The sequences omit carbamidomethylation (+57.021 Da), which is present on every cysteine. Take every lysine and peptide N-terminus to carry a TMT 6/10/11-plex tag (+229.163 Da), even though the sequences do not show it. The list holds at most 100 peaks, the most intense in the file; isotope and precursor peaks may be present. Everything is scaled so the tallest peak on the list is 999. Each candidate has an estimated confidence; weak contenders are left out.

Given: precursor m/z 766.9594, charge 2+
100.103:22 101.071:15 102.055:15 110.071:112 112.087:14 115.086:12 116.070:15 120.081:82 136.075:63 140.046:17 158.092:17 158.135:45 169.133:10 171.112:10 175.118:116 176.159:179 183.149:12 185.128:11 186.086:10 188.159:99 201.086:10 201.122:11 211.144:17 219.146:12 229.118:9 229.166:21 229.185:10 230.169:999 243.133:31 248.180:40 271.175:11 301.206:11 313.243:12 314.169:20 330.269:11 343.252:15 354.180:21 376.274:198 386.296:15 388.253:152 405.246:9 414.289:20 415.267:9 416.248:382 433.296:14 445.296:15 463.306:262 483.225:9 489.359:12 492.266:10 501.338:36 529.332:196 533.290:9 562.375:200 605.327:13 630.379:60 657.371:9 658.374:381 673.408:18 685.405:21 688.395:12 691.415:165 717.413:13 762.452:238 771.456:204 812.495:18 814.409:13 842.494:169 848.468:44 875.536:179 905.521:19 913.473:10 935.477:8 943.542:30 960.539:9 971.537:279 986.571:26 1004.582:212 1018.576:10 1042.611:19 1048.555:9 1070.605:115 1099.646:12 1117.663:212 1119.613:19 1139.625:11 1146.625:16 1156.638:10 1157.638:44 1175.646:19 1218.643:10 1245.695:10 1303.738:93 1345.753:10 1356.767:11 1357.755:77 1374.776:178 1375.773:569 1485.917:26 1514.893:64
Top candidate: WLELAEVSK
Match confidence: 0.99
PTMs: only the fixed ones | Elemental formula: C66[13C]8H119N13[15N]2O19 | Bonds covered: 8 of 8 | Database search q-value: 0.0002 | Source protein: Spectrin beta chain (NEMVEDRAFT_v1g165235, A7S1C0) | Protein positions: 1342-1350 | Organism: Nematostella vectensis | Observed mass: 1531.904 Da | Residues the ladder does not order: none
Fragment assignments: y1 = 376.274 | y2 = 463.306 | y3 = 562.375 | y4 = 691.415 | y5 = 762.452 | y6 = 875.536 | y7 = 1004.582 | y8 = 1117.663 | b1 = 416.248 | b2 = 529.332 | b3 = 658.374 | b4 = 771.456 | b5 = 842.494 | b6 = 971.537 | b7 = 1070.605 | b8 = 1157.638 | y2-H2O = 445.296 | y4-H2O = 673.408 | y7-H2O = 986.571 | y8-H2O = 1099.646 | b8-H2O = 1139.625 | a1 = 388.253 | a2 = 501.338 | a3 = 630.379 | a6 = 943.542 | a7 = 1042.611 | int LA = 185.128 | int AE = 201.086 | int EV-CO = 201.122 | int EV = 229.118 | int LE = 243.133 | int ELA = 314.169 | immonium E = 102.055 | whole tag = 230.169

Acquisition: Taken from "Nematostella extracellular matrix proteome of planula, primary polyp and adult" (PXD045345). The origin of the sample is Nematostella vectensis. Sample details: material: decellularized mesoglea (extracellular matrix). The enzyme used for digestion was trypsin. Instrument: Q Exactive.